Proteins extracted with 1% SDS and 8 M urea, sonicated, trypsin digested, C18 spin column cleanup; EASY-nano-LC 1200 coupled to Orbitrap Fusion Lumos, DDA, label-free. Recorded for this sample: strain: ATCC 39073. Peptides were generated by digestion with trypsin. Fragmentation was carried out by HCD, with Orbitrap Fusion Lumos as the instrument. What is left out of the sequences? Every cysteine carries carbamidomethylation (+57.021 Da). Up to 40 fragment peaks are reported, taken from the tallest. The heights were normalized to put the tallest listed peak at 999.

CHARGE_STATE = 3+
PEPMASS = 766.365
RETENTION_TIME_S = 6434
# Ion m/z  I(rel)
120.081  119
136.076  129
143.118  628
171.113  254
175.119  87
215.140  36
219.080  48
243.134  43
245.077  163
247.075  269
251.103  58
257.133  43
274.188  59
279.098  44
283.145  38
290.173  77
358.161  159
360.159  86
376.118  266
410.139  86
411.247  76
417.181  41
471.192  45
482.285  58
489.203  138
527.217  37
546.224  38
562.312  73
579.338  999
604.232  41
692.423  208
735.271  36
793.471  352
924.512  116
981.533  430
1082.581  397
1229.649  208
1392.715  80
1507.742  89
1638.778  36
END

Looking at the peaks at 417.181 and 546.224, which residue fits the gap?
The gap amounts to 129.043; the matching residue is glutamate (E) at residue mass 129.043.

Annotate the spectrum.
175.119 y1; 274.188 y2; 411.247 y3; 482.285 y4; 579.338 y5; 290.173 y5++; 692.423 y6; 793.471 y7; 924.512 y8; 981.533 y9; 1082.581 y10; 1229.649 y11; 1392.715 y12; 1507.742 y13; 1638.778 y14; 171.113 b2; 417.181 b4; 546.224 b5; 562.312 y5-NH3; 143.118 a2; 215.140 int TL; 219.080 int MD-CO; 243.134 int EL; 245.077 int DE; 247.075 int MD; 251.103 int DY-CO; 279.098 int DY; 358.161 int DEL; 360.159 int LMD; 376.118 int MDE; 410.139 int MDY; 489.203 int MDEL; 527.217 int DYFT; 120.081 Imm-F; 136.076 Imm-Y

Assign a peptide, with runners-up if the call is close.
1) AVMDELMDYFTGMTLPAHVR (0.99)

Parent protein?
Dissimilatory sulfite reductase beta subunit (Moth_1600, Q2RI33), residues 167 to 186; it is shared, with other genes numbering 1.

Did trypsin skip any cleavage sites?
None were missed.